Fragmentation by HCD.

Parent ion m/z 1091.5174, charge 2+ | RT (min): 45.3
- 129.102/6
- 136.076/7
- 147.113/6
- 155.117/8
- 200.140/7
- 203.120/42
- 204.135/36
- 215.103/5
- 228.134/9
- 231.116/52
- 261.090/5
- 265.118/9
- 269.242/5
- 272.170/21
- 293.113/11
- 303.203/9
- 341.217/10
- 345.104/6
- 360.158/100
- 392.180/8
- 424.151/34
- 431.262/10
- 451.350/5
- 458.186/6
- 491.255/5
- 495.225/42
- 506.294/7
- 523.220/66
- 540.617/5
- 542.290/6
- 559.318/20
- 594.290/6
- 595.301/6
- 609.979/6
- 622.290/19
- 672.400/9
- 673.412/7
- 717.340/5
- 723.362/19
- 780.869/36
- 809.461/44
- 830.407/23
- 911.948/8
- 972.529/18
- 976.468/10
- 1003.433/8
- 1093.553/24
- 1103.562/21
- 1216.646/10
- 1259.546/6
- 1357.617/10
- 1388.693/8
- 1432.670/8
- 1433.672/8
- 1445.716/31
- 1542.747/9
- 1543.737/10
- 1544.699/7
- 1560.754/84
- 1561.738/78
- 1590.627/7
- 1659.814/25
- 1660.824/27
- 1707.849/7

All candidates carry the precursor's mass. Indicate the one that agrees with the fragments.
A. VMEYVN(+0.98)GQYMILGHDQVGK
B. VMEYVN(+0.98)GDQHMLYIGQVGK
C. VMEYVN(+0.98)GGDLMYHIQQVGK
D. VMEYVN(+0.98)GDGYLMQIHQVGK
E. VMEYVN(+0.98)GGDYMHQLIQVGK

Answer: C
Matches (b and y ions) = 17 for A, 17 for B, 23 for C, 19 for D and 18 for E.

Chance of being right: 0.99
What each peak is:
129.102 y(1)-H2O
136.076 Y immonium
147.113 y(1)
200.140 internal QV-CO
203.120 a(2)
204.135 y(2)
215.103 internal VN(+0.98)
228.134 internal QV
231.116 b(2)
261.090 internal ME
265.118 internal EY-CO
293.113 internal EY
303.203 y(3)
345.104 internal N(+0.98)GGD
360.158 b(3)
392.180 internal EYV
424.151 internal MEY
431.262 y(4)
495.225 a(4)
523.220 b(4)
542.290 y(5)-NH3
559.318 y(5)
594.290 a(5)
622.290 b(5)
672.400 y(6)
723.362 y(13)²⁺
780.869 y(14)²⁺
809.461 y(7)
830.407 y(15)²⁺
911.948 y(16)²⁺
972.529 y(8)
976.468 y(17)²⁺
1103.562 y(9)
1216.646 y(10)
1388.693 y(12)
1445.716 y(13)
1542.747 y(14)-H2O
1543.737 y(14)-NH3
1560.754 y(14)
1659.814 y(15)
1660.824 y(15) isotope